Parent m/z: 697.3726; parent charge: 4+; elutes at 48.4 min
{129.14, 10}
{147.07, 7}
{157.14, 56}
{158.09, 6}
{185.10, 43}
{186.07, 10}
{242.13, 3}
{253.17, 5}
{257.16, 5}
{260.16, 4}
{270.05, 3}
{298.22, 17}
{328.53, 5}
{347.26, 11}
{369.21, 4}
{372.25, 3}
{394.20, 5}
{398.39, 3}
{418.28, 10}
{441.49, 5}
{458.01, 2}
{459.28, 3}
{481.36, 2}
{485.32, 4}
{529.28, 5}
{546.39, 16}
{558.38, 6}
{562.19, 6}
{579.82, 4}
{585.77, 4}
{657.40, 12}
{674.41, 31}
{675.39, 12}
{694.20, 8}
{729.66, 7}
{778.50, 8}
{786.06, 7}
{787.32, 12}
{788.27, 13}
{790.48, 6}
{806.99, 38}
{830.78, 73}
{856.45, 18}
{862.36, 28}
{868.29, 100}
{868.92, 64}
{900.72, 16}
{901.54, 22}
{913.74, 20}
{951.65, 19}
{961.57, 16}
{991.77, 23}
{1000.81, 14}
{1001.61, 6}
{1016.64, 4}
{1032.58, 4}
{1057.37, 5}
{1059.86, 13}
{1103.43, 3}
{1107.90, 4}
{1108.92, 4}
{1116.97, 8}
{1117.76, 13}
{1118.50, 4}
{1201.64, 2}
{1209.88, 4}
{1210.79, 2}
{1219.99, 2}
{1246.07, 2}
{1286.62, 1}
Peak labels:
- 147.07: y1 +K
- 260.16: y2 +L
- 347.26: y3 +S
- 418.28: y4 +A
- 546.39: y5 +Q
- 674.41: y6 +Q
- 961.57: y9 +SSL
- 481.36: y9++
- 1032.58: y10 +A
- 694.20: y13++ +RQA
- 951.65: y18++
- 1059.86: y20++ +SE
- 1116.97: y21++ +D
- 1209.88: y23++ +GK
- 806.99: y23+++
- 830.78: y24+++ +A
- 868.29: y25+++ +L
- 185.10: b2 +AL
- 298.22: b3 +L
- 369.21: b4 +A
- 1286.62: b13
- 778.50: b15++ +IR
- 913.74: b18++ +QAA
- 1000.81: b20++ +SS
- 129.14: y1-H2O
- 242.13: y2-H2O
- 529.28: y5-NH3
- 657.40: y6-NH3
- 856.45: y8-H2O
- 868.92: b17-H2O++
- 991.77: b20-H2O++
- 157.14: a2
- 675.39: y6 isotope
Assignment: ALLAGKDSETGENIRQAASSLQQASLK [99%]
Molecular formula: C116H200N36O43; Monoisotopic mass: 2785.4570 Da; Precursor mass error: +1.5 ppm; From protein: Stress-70 protein, mitochondrial (Hspa9, P38647); Residues: 620-646; Measured neutral mass: 2785.461 Da

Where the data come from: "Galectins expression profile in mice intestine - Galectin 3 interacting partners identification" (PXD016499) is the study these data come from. Sample: Mus musculus. Conditions of this sample: strain: C57BL/6; material: jejunum enterocytes. The digesting enzyme was trypsin. Peptides were fragmented with HCD. Fragment m/z values are accurate only to about 0.5.